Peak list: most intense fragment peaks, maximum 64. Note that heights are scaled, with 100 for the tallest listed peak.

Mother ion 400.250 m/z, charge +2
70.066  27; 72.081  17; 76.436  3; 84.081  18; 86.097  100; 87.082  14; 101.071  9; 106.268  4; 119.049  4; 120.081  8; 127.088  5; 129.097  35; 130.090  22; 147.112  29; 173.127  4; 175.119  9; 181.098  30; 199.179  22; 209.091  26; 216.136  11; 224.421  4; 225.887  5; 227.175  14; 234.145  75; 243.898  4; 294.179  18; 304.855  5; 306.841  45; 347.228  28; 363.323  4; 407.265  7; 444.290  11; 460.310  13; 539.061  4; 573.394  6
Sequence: EPLLISK
Match probability: 60%
Close rivals: EPLLLSK 25%; EPLIISK 10%
These differ only by I and L, which have the same mass.
Fragment matches (top candidate):
ion	m/z
immonium L/I	86.10
y2	234.15
y1	147.11
y3	347.23
immonium P	70.07
b2-H2O	209.09
int(LL-CO)	199.18
immonium K-NH3	84.08
int(LL)	227.18
y4	460.31
y2-H2O	216.14
y5	573.39

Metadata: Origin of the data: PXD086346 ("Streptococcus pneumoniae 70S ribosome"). Sample: Streptococcus pneumoniae TIGR4. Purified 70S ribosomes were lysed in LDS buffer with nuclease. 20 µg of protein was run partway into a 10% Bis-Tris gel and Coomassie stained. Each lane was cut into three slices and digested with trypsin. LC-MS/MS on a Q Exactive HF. Experimental condition: strain: TIGR4; material: purified 70S ribosome; genotype: wild type; extract: in-gel trypsin digest, three gel slices. Proteolysis: trypsin. The mass spectrometer used for acquisition was Q Exactive HF.